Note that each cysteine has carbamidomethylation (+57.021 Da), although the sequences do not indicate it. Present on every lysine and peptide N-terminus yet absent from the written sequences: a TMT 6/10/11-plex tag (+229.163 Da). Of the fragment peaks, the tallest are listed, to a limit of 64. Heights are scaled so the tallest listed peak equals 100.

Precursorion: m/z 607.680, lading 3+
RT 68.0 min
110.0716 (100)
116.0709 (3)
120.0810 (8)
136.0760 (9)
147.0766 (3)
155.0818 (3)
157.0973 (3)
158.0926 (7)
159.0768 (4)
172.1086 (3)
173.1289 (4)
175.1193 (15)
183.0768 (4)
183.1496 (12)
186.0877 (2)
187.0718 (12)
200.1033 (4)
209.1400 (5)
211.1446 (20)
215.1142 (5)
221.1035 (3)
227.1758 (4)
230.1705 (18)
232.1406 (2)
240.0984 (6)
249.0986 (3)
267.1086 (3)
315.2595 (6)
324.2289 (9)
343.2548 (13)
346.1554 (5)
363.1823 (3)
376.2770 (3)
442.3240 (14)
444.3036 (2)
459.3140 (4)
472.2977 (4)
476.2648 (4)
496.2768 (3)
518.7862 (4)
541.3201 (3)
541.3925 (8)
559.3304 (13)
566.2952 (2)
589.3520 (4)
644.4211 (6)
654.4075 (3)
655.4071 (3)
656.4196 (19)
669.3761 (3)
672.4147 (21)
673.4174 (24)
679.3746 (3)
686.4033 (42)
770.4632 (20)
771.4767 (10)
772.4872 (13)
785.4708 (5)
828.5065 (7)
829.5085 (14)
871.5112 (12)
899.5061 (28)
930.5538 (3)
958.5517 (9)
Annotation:
| m/z | ion |
|---|---|
| 175.1193 | y1 |
| 232.1406 | y2 |
| 363.1823 | y3 |
| 476.2648 | y4 |
| 589.3520 | y5 |
| 686.4033 | y6 |
| 785.4708 | y7 |
| 343.2548 | b1 |
| 442.3240 | b2 |
| 541.3925 | b3 |
| 656.4196 | b4 |
| 770.4632 | b5 |
| 899.5061 | b6 |
| 518.7862 | b7++ |
| 158.0926 | y1-NH3 |
| 215.1142 | y2-NH3 |
| 346.1554 | y3-NH3 |
| 669.3761 | y6-NH3 |
| 315.2595 | a1 |
| 871.5112 | a6 |
| 183.1496 | int. PL-CO |
| 211.1446 | int. PL |
| 227.1758 | int. LI |
| 249.0986 | int. EH-H2O |
| 267.1086 | int. EH |
| 324.2289 | int. PLI |
| 110.0716 | imm. H |
| 230.1705 | cleaved tag |
Sequence: IVVDNEHVPLIMGR
Match probability: 99%
Cleavages seen: 13 of 13
Taxon: Drosophila melanogaster
Neutral mass: 1820.018 Da
Residues the ladder does not order: none

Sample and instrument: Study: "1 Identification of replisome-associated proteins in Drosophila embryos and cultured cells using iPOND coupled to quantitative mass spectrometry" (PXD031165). The sample derives from Drosophila melanogaster. Recorded for this sample: extract: iPOND streptavidin pull-down of EdU-labelled nascent chromatin; multiplexed conditions: EdU pulse and thymidine chase replicates. Enzyme used for proteolysis: trypsin. Fragmentation | HCD.